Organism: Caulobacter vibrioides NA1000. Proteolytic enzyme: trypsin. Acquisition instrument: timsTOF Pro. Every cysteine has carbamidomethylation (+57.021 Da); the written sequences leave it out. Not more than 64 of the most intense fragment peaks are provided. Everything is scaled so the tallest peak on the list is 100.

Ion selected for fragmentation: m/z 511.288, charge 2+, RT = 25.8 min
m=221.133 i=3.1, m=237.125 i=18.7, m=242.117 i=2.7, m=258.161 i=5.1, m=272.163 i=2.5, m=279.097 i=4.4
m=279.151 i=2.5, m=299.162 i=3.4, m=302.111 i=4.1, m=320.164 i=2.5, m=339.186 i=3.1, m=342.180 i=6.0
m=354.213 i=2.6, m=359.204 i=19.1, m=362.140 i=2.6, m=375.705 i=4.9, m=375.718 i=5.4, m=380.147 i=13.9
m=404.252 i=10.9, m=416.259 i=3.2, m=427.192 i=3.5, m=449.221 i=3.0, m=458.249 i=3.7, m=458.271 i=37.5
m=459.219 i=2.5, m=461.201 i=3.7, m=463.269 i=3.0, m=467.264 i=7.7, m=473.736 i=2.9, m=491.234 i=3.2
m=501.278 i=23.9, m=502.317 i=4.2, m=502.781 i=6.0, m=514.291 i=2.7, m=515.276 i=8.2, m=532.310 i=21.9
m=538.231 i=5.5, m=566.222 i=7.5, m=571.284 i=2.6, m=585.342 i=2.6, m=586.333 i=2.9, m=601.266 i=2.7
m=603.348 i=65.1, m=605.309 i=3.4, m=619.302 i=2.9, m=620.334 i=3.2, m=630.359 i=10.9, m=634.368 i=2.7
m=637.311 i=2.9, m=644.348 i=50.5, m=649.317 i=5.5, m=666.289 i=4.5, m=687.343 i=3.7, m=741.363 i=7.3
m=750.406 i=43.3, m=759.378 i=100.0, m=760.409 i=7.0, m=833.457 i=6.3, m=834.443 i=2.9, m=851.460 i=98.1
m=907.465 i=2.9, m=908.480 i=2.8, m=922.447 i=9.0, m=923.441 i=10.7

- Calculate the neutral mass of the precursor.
  1020.561 Da, the result of (m/z minus 1.00728) times 2.

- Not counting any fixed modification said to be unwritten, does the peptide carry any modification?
  Nope.

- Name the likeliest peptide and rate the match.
  #1 AVTFAQSLGK, probability 99%

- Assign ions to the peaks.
  272.163 -> b3 | 320.164 -> TFA internal | 375.705 -> y7++ | 404.252 -> y4 | 467.264 -> y9-NH3++ | 502.781 -> precursor-NH3++ | 514.291 -> y5-H2O | 515.276 -> y5-NH3 | 532.310 -> y5 | 585.342 -> y6-H2O | 603.348 -> y6 | 687.343 -> b7-H2O | 750.406 -> y7 | 833.457 -> y8-H2O | 834.443 -> y8-NH3 | 851.460 -> y8
Probably co-isolated: TYDWVSPR [z=2] - 359.204 -> y3 | 380.147 -> b3 | 458.271 -> y4 | 566.222 -> b4 | 759.378 -> y6 | 922.447 -> y7